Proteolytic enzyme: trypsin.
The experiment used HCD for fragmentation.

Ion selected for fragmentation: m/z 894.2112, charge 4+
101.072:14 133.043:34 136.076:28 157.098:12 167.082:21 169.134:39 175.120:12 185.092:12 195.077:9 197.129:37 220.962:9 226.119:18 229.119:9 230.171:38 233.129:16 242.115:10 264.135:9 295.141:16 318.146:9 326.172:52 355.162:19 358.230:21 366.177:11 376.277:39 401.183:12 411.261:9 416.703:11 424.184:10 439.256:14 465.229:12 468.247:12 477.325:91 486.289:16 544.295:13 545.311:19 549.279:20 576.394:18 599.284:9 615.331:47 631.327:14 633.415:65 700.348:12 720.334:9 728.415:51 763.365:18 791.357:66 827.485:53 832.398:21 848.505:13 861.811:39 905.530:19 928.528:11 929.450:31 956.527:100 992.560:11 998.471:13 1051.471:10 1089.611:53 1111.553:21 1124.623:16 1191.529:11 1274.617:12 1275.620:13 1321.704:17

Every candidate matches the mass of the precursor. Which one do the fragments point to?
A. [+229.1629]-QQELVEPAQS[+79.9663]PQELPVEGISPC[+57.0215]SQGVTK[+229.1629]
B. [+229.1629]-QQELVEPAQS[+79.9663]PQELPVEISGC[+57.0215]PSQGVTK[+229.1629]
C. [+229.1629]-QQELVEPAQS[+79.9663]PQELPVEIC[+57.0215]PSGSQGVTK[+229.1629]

Choice C ([+229.1629]-QQELVEPAQS[+79.9663]PQELPVEIC[+57.0215]PSGSQGVTK[+229.1629]). Matched fragment ions of the b and y series: 12 for A, 12 for B and 16 for C.

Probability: 0.99
Annotated peaks:
101.072,Q immonium
133.043,C(cam) immonium
157.098,internal GV
167.082,internal PS-H2O
169.134,internal PV-CO
185.092,internal PS
197.129,internal PV
226.119,internal PQ
229.119,internal VE
230.171,cleaved tag
242.115,internal PSG
326.172,internal VEP
355.162,internal PQE
358.230,b1
376.277,y1
439.256,internal LVEP
468.247,internal PQEL
477.325,y2
486.289,b2
545.311,y9^2+
576.394,y3
599.284,internal PVEIC[+57.0215]
615.331,b3
633.415,y4
728.415,b4
827.485,b5
848.505,y6
905.530,y7
928.528,a6
956.527,b6
992.560,y8
1089.611,y9
1124.623,b8
1321.704,b10-H3PO4